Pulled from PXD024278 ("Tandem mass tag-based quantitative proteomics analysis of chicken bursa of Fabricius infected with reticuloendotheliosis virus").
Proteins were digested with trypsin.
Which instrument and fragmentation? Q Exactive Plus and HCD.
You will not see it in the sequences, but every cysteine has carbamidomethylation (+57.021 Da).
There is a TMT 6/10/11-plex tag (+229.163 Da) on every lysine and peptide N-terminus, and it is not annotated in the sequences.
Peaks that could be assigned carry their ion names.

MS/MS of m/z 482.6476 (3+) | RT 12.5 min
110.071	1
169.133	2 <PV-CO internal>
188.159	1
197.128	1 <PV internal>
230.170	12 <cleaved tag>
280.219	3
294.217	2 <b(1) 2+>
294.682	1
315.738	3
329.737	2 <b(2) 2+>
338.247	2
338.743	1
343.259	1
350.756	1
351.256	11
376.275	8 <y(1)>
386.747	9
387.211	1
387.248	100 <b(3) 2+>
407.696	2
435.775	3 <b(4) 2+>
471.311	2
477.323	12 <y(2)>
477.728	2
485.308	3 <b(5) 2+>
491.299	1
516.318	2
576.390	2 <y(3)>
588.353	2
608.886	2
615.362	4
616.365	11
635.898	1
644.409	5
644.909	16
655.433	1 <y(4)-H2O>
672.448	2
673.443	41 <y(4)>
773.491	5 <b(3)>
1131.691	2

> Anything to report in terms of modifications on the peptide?
Negative.

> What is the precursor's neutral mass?
Neutral mass = 3 × (m/z − 1.00728) = 1444.921 Da.

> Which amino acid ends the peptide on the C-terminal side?
Lysine, i.e. K.

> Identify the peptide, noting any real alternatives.
KADPVTK, confident

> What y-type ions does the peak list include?
y1, y2, y3 and y4.